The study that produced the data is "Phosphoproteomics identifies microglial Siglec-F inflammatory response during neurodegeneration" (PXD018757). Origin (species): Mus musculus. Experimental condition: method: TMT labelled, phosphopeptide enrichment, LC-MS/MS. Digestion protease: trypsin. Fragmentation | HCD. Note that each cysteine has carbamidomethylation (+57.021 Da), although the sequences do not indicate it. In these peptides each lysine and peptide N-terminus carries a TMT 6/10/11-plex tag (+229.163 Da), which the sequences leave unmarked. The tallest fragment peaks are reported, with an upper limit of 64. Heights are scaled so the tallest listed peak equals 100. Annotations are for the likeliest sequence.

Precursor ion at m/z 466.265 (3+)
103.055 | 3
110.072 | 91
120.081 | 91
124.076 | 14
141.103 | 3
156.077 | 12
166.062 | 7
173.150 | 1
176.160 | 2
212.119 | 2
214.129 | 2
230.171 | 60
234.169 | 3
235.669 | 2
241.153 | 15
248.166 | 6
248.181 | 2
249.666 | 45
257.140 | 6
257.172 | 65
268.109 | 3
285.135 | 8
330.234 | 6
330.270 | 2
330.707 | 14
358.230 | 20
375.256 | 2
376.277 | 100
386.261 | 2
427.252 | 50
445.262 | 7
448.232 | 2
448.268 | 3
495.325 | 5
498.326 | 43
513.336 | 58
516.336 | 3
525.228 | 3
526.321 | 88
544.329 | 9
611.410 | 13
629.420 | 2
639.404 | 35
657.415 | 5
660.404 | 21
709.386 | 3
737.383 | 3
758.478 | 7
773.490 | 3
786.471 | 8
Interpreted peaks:
| m/z | ion |
|---|---|
| 376.277 | y1 |
| 120.081 | imm(F) |
| 110.072 | imm(H) |
| 526.321 | b3-98 |
| 257.172 | y2^2 |
| 230.171 | tag ion |
| 513.336 | y2 |
| 427.252 | b2-98 |
| 639.404 | b4-98 |
| 660.404 | y3 |
| 358.230 | b1 |
| 330.707 | y3^2 |
| 285.135 | FH internal |
| 786.471 | b5-98 |
| 330.234 | a1 |
| 257.140 | FH-28 internal |
| 495.325 | y2-18 |
| 737.383 | b4 |
| 773.490 | y4 |
| 525.228 | b2 |
| 709.386 | a4 |
Candidate: QS[+79.9663]VIFHK (confidence 99%)
Modified residues: phosphorylation on S2
Theoretical neutral mass: 1395.7681 Da
Backbone bonds with an ion: 6 of 6
Protein's organism: Mus musculus
Neutral mass: 1395.773 Da